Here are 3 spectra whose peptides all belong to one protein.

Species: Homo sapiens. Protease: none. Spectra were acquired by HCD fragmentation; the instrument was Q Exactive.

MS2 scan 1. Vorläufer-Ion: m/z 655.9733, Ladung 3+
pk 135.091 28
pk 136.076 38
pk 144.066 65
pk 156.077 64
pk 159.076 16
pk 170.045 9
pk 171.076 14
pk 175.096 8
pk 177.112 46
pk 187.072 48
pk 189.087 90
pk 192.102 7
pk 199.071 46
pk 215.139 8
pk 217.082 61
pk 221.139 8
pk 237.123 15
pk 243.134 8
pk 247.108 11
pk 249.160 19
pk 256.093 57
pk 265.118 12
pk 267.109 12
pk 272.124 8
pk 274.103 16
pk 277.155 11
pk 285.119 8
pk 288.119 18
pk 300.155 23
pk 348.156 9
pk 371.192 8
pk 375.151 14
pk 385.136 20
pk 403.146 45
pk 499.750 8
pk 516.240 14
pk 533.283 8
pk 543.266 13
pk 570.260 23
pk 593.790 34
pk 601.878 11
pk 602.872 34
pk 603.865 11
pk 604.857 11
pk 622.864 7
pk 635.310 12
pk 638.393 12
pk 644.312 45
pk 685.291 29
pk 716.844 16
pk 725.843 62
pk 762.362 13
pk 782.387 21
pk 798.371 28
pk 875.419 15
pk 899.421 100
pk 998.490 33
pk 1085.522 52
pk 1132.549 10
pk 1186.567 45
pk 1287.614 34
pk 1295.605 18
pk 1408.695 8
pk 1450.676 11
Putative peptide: DTGEIYTTSVTLDREEH
Chance of being right: 99%
Could also be: none
Peak annotations:
m/z 136.076: imm Y
m/z 156.077: y1
m/z 159.076: internal-TG
m/z 187.072: internal-GE
m/z 189.087: a2
m/z 199.071: b2-H2O
m/z 215.139: internal-TL
m/z 217.082: b2
m/z 237.123: internal-YT-CO
m/z 243.134: internal-EI
m/z 247.108: internal-YT-H2O
m/z 249.160: internal-IY-CO
m/z 256.093: b3-H2O
m/z 265.118: internal-YT
m/z 267.109: y2-H2O
m/z 274.103: b3
m/z 277.155: internal-IY
m/z 285.119: y2
m/z 288.119: internal-TGE
m/z 300.155: internal-GEI
m/z 375.151: a4
m/z 385.136: b4-H2O
m/z 403.146: b4
m/z 499.750: y8^2
m/z 543.266: y9^2
m/z 570.260: y4
m/z 593.790: y10^2
m/z 635.310: y11-H2O^2
m/z 644.312: y11^2
m/z 685.291: y5
m/z 716.844: y12-H2O^2
m/z 725.843: y12^2
m/z 782.387: y13^2
m/z 798.371: y6
m/z 875.419: y15^2
m/z 899.421: y7
m/z 998.490: y8
m/z 1085.522: y9
m/z 1186.567: y10
m/z 1287.614: y11
m/z 1450.676: y12

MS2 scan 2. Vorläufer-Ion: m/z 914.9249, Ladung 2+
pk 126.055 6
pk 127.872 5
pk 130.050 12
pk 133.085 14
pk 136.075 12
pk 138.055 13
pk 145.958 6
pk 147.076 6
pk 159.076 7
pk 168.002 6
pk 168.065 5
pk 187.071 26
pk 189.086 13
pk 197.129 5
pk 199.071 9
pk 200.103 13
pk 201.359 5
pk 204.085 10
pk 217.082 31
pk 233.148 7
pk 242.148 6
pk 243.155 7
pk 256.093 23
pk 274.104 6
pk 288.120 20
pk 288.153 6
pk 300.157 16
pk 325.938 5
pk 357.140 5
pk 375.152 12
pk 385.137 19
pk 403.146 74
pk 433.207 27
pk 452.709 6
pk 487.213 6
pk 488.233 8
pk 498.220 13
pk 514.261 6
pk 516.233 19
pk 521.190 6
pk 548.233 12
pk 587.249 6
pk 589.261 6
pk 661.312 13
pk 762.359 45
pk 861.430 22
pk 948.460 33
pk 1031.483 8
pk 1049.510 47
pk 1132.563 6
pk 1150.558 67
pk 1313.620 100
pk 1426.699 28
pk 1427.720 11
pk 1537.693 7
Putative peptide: DTGEIYTTSVTLDREE
Chance of being right: 99%
Could also be: none
Peak annotations:
m/z 130.050: y1-H2O
m/z 136.075: imm Y
m/z 159.076: internal-TG
m/z 187.071: internal-GE
m/z 189.086: a2
m/z 199.071: b2-H2O
m/z 217.082: b2
m/z 256.093: b3-H2O
m/z 274.104: b3
m/z 288.120: internal-TGE
m/z 288.153: internal-TSV
m/z 300.157: internal-GEI
m/z 375.152: a4
m/z 385.137: b4-H2O
m/z 403.146: b4
m/z 433.207: y3
m/z 488.233: a5
m/z 498.220: b5-H2O
m/z 514.261: internal-LDRE
m/z 516.233: b5
m/z 548.233: y4
m/z 661.312: y5
m/z 762.359: y6
m/z 861.430: y7
m/z 948.460: y8
m/z 1049.510: y9
m/z 1132.563: y10-H2O
m/z 1150.558: y10
m/z 1313.620: y11
m/z 1426.699: y12

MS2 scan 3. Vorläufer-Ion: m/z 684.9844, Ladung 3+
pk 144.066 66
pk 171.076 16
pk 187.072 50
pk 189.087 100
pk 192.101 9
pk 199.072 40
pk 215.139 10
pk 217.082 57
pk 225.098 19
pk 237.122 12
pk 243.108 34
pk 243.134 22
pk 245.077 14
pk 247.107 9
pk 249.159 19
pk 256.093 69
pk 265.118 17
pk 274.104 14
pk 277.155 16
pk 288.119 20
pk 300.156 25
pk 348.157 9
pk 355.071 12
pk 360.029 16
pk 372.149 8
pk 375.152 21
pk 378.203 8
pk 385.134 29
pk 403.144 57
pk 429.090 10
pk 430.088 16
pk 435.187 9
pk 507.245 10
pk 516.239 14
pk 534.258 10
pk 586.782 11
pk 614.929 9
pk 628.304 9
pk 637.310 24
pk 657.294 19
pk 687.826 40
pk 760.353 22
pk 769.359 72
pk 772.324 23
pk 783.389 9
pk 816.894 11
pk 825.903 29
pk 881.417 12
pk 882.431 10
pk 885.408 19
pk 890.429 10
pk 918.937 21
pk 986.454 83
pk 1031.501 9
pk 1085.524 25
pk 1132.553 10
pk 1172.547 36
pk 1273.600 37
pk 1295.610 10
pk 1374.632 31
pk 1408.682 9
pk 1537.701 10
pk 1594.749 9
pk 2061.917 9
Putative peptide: DTGEIYTTSVTLDREEHS
Chance of being right: 99%
Could also be: none
Peak annotations:
m/z 187.072: internal-GE
m/z 189.087: a2
m/z 199.072: b2-H2O
m/z 215.139: internal-TL
m/z 217.082: b2
m/z 225.098: y2-H2O
m/z 237.122: internal-YT-CO
m/z 243.108: y2
m/z 243.134: internal-EI
m/z 247.107: internal-YT-H2O
m/z 249.159: internal-IY-CO
m/z 256.093: b3-H2O
m/z 265.118: internal-YT
m/z 274.104: b3
m/z 277.155: internal-IY
m/z 288.119: internal-TGE
m/z 300.156: internal-GEI
m/z 372.149: y3
m/z 375.152: a4
m/z 378.203: internal-IYT
m/z 385.134: b4-H2O
m/z 403.144: b4
m/z 507.245: internal-EIYT
m/z 516.239: b5
m/z 534.258: y9-H2O^2
m/z 586.782: y10^2
m/z 628.304: y11-H2O^2
m/z 637.310: y11^2
m/z 657.294: y5
m/z 687.826: y12^2
m/z 760.353: y13-H2O^2
m/z 769.359: y13^2
m/z 772.324: y6
m/z 816.894: y14-H2O^2
m/z 825.903: y14^2
m/z 881.417: y15-H2O^2
m/z 885.408: y7
m/z 890.429: y15^2
m/z 918.937: y16^2
m/z 986.454: y8
m/z 1085.524: y9
m/z 1172.547: y10
m/z 1273.600: y11
m/z 1374.632: y12
m/z 1537.701: y13

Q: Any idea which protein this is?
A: Desmoglein-2 (DSG2, Q14126).

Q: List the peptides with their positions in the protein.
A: DTGEIYTTSVTLDREE (216-231), DTGEIYTTSVTLDREEH (216-232), DTGEIYTTSVTLDREEHS (216-233).

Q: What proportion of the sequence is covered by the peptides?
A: 18 of the 1118 residues, or 2%.